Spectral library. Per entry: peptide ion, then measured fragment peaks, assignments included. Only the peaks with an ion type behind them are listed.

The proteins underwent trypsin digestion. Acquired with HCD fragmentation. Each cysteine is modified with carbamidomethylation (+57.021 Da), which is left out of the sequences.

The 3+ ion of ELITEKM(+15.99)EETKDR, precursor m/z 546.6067
102.055/980 [a1]
175.119/5923 [y1]
203.103/1420 [internal TE-CO]
213.087/789 [internal TE-H2O]
215.139/10000 [a2]
225.124/873 [b2-H2O]
230.150/291 [internal TK]
231.098/876 [internal TE]
243.134/1893 [b2]
273.121/254 [y2-NH3]
290.146/1227 [y2]
315.665/357 [y5-H2O++]
341.183/497 [internal TEK-H2O]
359.193/325 [internal TEK]
418.241/1219 [y3]
439.255/809 [b4-H2O]
494.756/1328 [y8-CH4SO++]
502.259/282 [y4-NH3]
519.290/2246 [y4]
526.756/1219 [y8++]
591.282/405 [y9++]
609.803/1075 [y10-CH4SO++]
630.321/261 [y5-H2O]
641.801/2220 [y10++]
648.332/1522 [y5]
777.374/2761 [y6]
860.411/4761 [y7-CH4SO]
924.412/1921 [y7]
988.506/967 [y8-CH4SO]
Match probability: 0.99

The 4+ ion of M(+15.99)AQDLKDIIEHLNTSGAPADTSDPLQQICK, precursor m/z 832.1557
101.071/471 [imm. Q]
110.072/541 [imm. H]
129.102/991 [y1-H2O]
130.086/469 [y1-NH3]
141.102/574 [internal AP-CO]
147.113/1494 [y1]
169.097/1337 [internal AP]
183.149/1791 [internal PL-CO]
189.087/502 [internal TS]
191.085/504 [a2]
199.072/437 [internal DT-H2O]
211.144/1025 [internal PL]
217.082/1017 [internal DT]
219.080/434 [b2]
242.150/427 [internal LQ]
284.124/4756 [internal PAD]
286.103/858 [internal DTS-H2O]
304.115/348 [internal DTS]
307.143/3826 [y2]
339.202/1926 [internal PLQ]
347.138/421 [b3]
385.172/1283 [internal PADT]
420.227/1641 [y3]
443.743/1947 [y7++]
462.165/1351 [b4]
467.264/1741 [internal PLQQ]
530.276/367 [y4-H2O]
531.260/482 [y4-NH3]
548.286/1621 [y4]
575.250/365 [b5]
580.347/1257 [internal PLQQI]
587.231/2607 [internal PADTSD]
659.319/1194 [y5-NH3]
676.345/2534 [y5]
769.391/492 [b13++]
789.426/1320 [y6]
818.374/359 [b7]
886.481/10000 [y7]
891.938/1431 [b16++]
927.457/3630 [b17++]
931.459/396 [b8]
1001.507/2017 [y8]
1069.019/367 [b20++]
1088.538/1587 [y9]
Match probability: 0.99

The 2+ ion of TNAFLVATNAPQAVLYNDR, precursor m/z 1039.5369
120.081/1744 [imm. F]
136.076/376 [imm. Y]
175.119/2959 [y1]
216.098/3427 [b2]
219.113/913 [internal AF]
261.160/1098 [internal FL]
287.135/6159 [b3]
332.197/1633 [internal AFL]
333.156/1324 [internal NAF]
358.172/493 [internal ATNA]
404.189/1334 [y3]
406.209/1529 [a4]
416.193/335 [b4-H2O]
417.176/582 [b4-NH3]
434.204/2075 [b4]
446.240/1031 [internal NAFL]
519.291/1101 [a5]
529.275/780 [b5-H2O]
530.262/1263 [b5-NH3]
547.287/2283 [b5]
567.254/1937 [y4]
628.343/520 [b6-H2O]
629.329/457 [b6-NH3]
646.356/1447 [b6]
680.337/3403 [y5]
700.369/372 [b7-NH3]
717.390/988 [b7]
779.403/1072 [y6]
850.441/409 [y7]
1003.519/1248 [b10]
1058.527/453 [y9-NH3]
1075.553/10000 [y9]
1146.589/3643 [y10]
1243.604/443 [y11-NH3]
1260.631/3591 [y11]
1361.678/5615 [y12]
1414.699/542 [y13-H2O]
1432.719/8579 [y13]
1531.789/4297 [y14]
1644.883/1758 [y15]
Match probability: 0.99

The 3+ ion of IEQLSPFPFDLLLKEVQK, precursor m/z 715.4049
101.071/5063 [imm. Q]
120.081/4741 [imm. F]
129.102/2646 [y1-H2O]
130.086/741 [y1-NH3]
147.113/1412 [y1]
157.097/1186 [internal SP-CO]
185.092/3022 [internal SP]
201.123/1265 [internal LS]
214.155/1254 [internal QL-CO]
215.139/8740 [a2]
217.134/9746 [internal PF-CO]
225.124/751 [b2-H2O]
240.098/2581 [internal EQ-H2O]
242.150/3301 [internal QL]
243.134/8042 [b2]
245.129/4536 [internal PF]
257.160/830 [y2-H2O]
258.109/4248 [internal EQ]
258.145/1167 [y2-NH3]
275.172/1141 [y2]
314.152/825 [internal SPF-H2O]
329.182/1322 [internal QLS]
332.162/3850 [internal SPF]
353.182/1019 [b3-H2O]
360.156/4524 [internal PFD]
371.192/6865 [b3]
374.239/1064 [y3]
445.246/937 [internal LSPF]
473.239/2734 [internal PFDL]
485.272/1385 [y4-H2O]
503.282/2527 [y4]
586.323/1354 [internal PFDLL]
631.376/2800 [y5]
665.393/10000 [y11++]
738.923/1030 [y12++]
744.460/2659 [y6]
787.450/2352 [y13++]
830.966/967 [y14++]
831.465/1248 [y14++ 13C]
857.546/2566 [y7]
970.630/1378 [y8]
1085.655/3289 [y9]
1232.720/1284 [y10]
1329.776/9209 [y11]
Match probability: 0.99

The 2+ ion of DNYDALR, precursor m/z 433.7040
112.087/874 [imm. R-NH3]
136.076/10000 [imm. Y]
157.109/804 [y1-H2O]
158.093/1306 [y1-NH3]
175.119/8110 [y1]
212.066/643 [b2-H2O]
213.051/743 [b2-NH3]
230.077/1105 [b2]
288.203/736 [y2]
359.240/4558 [y3]
474.267/2107 [y4]
637.330/2408 [y5]
Match probability: 0.99

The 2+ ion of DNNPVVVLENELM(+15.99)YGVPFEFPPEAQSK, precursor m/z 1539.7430
169.134/228 [internal PV-CO]
197.128/253 [internal PV]
230.077/397 [b2]
296.197/308 [internal PVV]
327.094/299 [b3-NH3]
344.120/262 [b3]
362.203/271 [y3]
395.265/229 [internal PVVV]
433.241/406 [y4]
512.245/277 [a5]
523.213/259 [b5-NH3]
523.252/332 [internal PPEAQ]
540.242/458 [b5]
622.282/988 [b6-NH3]
639.309/988 [b6]
659.334/1166 [y6]
721.354/479 [b7-NH3]
738.376/1057 [b7]
756.389/10000 [y7]
903.455/1482 [y8]
1258.608/269 [y11-H2O]
1276.622/4702 [y11]
1432.715/953 [y13]
1595.761/295 [y14]
Match probability: 0.99